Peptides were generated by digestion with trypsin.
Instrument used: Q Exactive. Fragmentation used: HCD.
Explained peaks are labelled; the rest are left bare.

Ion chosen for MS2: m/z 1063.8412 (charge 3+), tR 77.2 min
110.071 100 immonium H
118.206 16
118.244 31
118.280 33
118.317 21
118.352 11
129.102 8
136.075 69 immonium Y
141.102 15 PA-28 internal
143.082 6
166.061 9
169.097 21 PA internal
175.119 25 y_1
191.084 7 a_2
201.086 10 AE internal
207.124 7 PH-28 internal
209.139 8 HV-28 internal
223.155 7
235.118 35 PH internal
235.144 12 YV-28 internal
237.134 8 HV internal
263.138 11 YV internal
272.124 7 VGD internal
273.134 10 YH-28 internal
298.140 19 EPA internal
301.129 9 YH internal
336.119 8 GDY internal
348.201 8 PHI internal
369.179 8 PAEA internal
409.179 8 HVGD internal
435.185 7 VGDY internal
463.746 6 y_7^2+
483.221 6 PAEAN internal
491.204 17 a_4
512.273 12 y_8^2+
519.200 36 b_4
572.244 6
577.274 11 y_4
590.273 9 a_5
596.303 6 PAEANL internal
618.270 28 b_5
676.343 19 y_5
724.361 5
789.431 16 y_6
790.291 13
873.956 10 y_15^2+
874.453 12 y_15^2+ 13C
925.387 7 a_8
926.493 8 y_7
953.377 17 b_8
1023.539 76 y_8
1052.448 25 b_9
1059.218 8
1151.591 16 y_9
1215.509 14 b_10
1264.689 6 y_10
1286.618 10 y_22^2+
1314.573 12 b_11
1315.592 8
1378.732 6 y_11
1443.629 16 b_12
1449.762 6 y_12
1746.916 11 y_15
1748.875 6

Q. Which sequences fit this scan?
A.
1. SMYHVGDYVYVEPAEANLQPHIVC(+57.02)IER - 0.99

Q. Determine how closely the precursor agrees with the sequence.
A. The m/z should be 1063.8426 in theory, so the error is -1.3 ppm.

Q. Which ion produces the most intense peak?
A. The peak at m/z 110.071 comes from immonium H, that is, the immonium ion of histidine.

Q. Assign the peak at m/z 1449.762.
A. m/z 1449.762 represents y_12, namely the last 12 residues (ANLQPHIVCIER), charge 1+.

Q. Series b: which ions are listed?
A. b4, b5, b8, b9, b10, b11 and b12.